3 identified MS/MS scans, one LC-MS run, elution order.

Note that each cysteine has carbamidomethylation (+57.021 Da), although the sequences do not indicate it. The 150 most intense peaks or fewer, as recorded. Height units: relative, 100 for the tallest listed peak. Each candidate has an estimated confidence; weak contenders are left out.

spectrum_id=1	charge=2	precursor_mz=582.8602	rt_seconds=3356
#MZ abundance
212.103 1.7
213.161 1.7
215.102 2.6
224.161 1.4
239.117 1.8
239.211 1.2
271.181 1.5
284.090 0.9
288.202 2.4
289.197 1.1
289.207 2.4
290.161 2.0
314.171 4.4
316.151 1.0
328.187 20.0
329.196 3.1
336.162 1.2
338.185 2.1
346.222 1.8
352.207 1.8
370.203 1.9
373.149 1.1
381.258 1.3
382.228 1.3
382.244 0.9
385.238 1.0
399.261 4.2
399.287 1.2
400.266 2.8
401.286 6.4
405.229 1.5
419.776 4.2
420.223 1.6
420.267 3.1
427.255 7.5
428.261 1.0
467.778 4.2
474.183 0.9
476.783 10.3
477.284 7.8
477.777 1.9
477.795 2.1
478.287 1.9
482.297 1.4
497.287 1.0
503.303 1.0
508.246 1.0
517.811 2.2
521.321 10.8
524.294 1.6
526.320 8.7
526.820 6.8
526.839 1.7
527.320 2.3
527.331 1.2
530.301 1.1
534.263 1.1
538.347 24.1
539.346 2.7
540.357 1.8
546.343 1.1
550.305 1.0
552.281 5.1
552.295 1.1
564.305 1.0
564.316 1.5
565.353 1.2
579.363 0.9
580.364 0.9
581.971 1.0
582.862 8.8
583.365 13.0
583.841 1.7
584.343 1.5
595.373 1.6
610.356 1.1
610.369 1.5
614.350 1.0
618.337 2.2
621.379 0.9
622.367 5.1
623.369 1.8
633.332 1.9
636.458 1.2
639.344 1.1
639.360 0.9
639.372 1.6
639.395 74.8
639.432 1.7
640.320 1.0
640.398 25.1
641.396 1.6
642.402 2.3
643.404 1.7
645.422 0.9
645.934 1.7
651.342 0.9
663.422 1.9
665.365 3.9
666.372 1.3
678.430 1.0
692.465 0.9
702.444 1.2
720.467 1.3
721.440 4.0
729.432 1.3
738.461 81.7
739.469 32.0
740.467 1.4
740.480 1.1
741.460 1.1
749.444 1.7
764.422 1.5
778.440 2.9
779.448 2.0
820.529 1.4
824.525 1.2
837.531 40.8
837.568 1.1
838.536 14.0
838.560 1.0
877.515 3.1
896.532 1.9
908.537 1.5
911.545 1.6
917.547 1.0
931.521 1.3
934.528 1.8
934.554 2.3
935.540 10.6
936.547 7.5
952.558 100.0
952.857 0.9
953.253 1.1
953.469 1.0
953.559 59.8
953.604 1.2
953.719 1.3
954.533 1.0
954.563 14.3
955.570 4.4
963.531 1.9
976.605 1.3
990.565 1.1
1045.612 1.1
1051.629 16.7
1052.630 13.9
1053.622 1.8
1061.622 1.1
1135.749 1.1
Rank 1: IVDVVTHLLR
Est. probability: 99%
Calculated mass: 1163.7026 Da
Intensity explained: 69%
Bond coverage: 8 of 9
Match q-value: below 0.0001
Labelled peaks: 952.558 = y8; 738.461 = y6; 639.395 = y5; 837.531 = y7; 739.469 = y6 13C; 640.398 = y5 13C; 538.347 = y4; 328.187 = b3; 1051.629 = y9; 838.536 = y7 13C; 1052.630 = y9 13C; 521.321 = y4-NH3; 935.540 = y8-NH3; 476.783 = y8^2; 582.862 = precursor^2; 526.320 = b5; 477.284 = y8^2 13C; 427.255 = b4; 936.547 = y8-NH3 13C; 401.286 = y3; 622.367 = y5-NH3; 314.171 = int. VDV; 467.778 = y8-H2O^2; 399.261 = a4; 721.440 = y6-NH3; 877.515 = b8; 539.346 = y4 13C; 215.102 = int. VD; 288.202 = y2; 934.554 = y8-H2O; 527.320 = b5 13C; 517.811 = y9-NH3^2; 338.185 = int. VTH; 623.369 = y5-NH3 13C; 213.161 = b2; 641.396 = y5 13C2; 271.181 = y2-NH3; 764.422 = b7; 740.467 = y6 13C2; 428.261 = b4 13C; 621.379 = y5-H2O

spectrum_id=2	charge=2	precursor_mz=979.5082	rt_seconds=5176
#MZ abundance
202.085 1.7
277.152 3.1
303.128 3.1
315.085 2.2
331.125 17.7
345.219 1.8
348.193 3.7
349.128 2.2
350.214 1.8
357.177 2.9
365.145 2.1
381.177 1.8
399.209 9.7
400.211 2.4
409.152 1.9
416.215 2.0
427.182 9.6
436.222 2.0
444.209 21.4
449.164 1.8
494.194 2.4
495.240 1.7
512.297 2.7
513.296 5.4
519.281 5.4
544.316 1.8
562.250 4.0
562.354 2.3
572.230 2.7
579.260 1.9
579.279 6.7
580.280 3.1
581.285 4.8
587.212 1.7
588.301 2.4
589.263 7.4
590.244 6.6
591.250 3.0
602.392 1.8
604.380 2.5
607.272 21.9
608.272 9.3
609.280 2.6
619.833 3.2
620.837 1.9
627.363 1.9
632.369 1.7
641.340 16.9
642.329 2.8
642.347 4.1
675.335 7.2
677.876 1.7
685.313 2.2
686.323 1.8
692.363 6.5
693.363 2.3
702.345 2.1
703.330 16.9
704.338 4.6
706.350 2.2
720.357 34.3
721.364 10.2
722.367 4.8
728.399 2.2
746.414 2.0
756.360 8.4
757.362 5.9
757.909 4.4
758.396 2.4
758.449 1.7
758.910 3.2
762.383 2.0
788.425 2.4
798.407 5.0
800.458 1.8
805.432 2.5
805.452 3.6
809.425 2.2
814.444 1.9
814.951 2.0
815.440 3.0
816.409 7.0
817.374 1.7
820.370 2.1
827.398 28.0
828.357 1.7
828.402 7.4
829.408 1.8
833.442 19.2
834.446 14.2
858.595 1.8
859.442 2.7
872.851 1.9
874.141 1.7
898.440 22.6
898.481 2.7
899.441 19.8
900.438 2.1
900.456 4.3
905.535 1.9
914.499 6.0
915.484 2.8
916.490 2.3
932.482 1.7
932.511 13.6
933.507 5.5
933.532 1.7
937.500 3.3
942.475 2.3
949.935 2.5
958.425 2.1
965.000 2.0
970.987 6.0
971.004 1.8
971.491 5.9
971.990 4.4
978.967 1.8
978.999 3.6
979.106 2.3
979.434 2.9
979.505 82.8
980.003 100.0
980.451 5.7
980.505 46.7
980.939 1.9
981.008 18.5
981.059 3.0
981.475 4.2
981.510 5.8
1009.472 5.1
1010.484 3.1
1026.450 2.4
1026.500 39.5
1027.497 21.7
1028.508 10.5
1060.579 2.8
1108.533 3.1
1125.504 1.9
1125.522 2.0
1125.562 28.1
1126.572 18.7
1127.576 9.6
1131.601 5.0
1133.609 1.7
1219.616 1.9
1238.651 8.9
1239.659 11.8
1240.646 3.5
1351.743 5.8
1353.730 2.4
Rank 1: SNELYLLVQAADEISHR
Est. probability: 99%
Calculated mass: 1956.9905 Da
Intensity explained: 82%
Bond coverage: 13 of 16
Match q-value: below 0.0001
Labelled peaks: 980.003 = precursor^2 13C; 979.505 = precursor^2; 980.505 = precursor^2 13C2; 1026.500 = y9; 720.357 = b6; 1125.562 = y10; 827.398 = y7; 898.440 = y8; 607.272 = b5; 1027.497 = y9 13C; 444.209 = b4; 899.441 = y8 13C; 833.442 = b7; 1126.572 = y10 13C; 981.008 = precursor^2 13C3; 331.125 = b3; 641.340 = y5; 703.330 = b6-NH3; 834.446 = b7 13C; 932.511 = b8; 1239.659 = y11 13C; 1028.508 = y9 13C2; 721.364 = b6 13C; 399.209 = y3; 427.182 = b4-NH3; 1127.576 = y10 13C2; 608.272 = b5 13C; 1238.651 = y11; 756.360 = y6; 589.263 = b5-H2O; 828.402 = y7 13C; 816.409 = b7-NH3; 579.279 = a5; 590.244 = b5-NH3; 692.363 = a6; 970.987 = precursor-NH3^2; 914.499 = b8-H2O; 971.491 = precursor-NH3^2 13C; 757.362 = y6 13C; 1351.743 = y12; 933.507 = b8 13C; 519.281 = int. ELYL; 1009.472 = y9-NH3; 1131.601 = b10; 722.367 = b6 13C2; 704.338 = b6-NH3 13C; 757.909 = y13^2; 971.990 = precursor-NH3^2 13C2; 642.347 = y5 13C; 805.452 = a7; 619.833 = y11^2; 1010.484 = y9-NH3 13C; 1108.533 = y10-NH3; 580.280 = a5 13C; 303.128 = a3; 591.250 = b5-NH3 13C; 815.440 = b7-H2O; 357.177 = int. NEL; 1060.579 = b9; 915.484 = b8-NH3; 512.297 = y4; 609.280 = b5 13C2; 805.432 = y14-H2O^2; 400.211 = y3 13C; 916.490 = b8-NH3 13C; 693.363 = a6 13C; 702.345 = b6-H2O; 900.438 = y8 13C2; 416.215 = a4; 814.951 = y14^2 13C; 814.444 = y14^2; 829.408 = y7 13C2; 202.085 = b2

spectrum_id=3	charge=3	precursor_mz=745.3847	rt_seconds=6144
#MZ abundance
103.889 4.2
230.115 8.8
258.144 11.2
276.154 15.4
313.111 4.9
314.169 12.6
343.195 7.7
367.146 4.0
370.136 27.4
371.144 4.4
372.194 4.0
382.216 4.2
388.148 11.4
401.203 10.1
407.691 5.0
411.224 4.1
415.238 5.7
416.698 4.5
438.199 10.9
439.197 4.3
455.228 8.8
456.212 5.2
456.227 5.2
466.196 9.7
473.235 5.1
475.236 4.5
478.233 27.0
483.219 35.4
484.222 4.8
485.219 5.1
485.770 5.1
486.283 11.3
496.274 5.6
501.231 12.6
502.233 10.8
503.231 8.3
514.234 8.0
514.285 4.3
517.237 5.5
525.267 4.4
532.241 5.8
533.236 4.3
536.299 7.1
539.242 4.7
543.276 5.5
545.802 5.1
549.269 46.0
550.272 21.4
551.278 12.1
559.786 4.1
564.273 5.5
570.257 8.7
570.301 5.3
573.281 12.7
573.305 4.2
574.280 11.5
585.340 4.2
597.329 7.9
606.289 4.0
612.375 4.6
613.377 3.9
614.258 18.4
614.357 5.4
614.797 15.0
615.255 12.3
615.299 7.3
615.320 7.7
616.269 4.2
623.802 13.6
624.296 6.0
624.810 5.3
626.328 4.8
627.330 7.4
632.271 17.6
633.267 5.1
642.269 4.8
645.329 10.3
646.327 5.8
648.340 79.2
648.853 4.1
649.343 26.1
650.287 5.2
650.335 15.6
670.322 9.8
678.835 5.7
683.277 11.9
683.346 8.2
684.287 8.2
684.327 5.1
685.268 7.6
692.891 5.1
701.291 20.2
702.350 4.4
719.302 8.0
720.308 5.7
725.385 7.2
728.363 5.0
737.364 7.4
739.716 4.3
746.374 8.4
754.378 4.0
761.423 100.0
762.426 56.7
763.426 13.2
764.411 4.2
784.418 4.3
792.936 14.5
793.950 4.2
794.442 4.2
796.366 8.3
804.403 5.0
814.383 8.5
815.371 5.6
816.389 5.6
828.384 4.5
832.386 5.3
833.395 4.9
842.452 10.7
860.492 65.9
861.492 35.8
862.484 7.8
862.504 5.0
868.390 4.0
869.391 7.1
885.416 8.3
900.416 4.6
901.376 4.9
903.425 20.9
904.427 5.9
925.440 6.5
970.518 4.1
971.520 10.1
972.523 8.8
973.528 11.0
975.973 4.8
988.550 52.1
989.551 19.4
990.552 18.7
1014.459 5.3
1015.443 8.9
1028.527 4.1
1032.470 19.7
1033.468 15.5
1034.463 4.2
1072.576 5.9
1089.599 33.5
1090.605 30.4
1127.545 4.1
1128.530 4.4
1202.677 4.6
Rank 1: ESNGLMSLAELTQVLVAMAEK
Est. probability: 99%
Calculated mass: 2233.1334 Da
Intensity explained: 64%
Bond coverage: 15 of 20
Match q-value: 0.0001
Labelled peaks: 761.423 = y7; 648.340 = y6; 860.492 = y8; 762.426 = y7 13C; 988.550 = y9; 549.269 = y5; 861.492 = y8 13C; 483.219 = b5-H2O; 1089.599 = y10; 1090.605 = y10 13C; 370.136 = b4-H2O; 478.233 = y4; 649.343 = y6 13C; 550.272 = y5 13C; 903.425 = b9; 701.291 = b7-H2O; 1032.470 = b10; 989.551 = y9 13C; 990.552 = y9 13C2; 614.258 = b6-H2O; 632.271 = b6; 1033.468 = b10 13C; 276.154 = y2; 792.936 = y15-H2O^2; 763.426 = y7 13C2; 501.231 = b5; 314.169 = int. LAE; 551.278 = y5 13C2; 388.148 = b4; 258.144 = y2-H2O; 971.520 = y9-NH3; 401.203 = int. SLAE; 1015.443 = b10-NH3; 230.115 = int. TQ; 972.523 = y9-NH3 13C; 814.383 = b8-H2O; 885.416 = b9-H2O; 719.302 = b7; 343.195 = int. LTQ; 536.299 = y10-H2O^2; 1072.576 = y10-NH3; 904.427 = b9 13C; 532.241 = y5-NH3; 415.238 = int. LVAM; 720.308 = b7 13C; 832.386 = b8; 1014.459 = b10-H2O; 473.235 = a5; 485.770 = y9-H2O^2; 313.111 = b3-H2O; 833.395 = b8 13C; 484.222 = b5-H2O 13C; 1202.677 = y11; 1128.530 = b11-NH3; 739.716 = precursor-NH3^3; 1034.463 = b10 13C2; 1127.545 = b11-H2O

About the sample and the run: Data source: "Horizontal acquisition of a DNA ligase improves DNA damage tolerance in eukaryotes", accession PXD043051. Organism: Adineta vaga. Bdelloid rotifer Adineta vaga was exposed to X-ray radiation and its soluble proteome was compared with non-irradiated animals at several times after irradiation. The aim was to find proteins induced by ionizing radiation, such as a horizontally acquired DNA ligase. Proteolysis: trypsin. The data come from timsTOF Pro.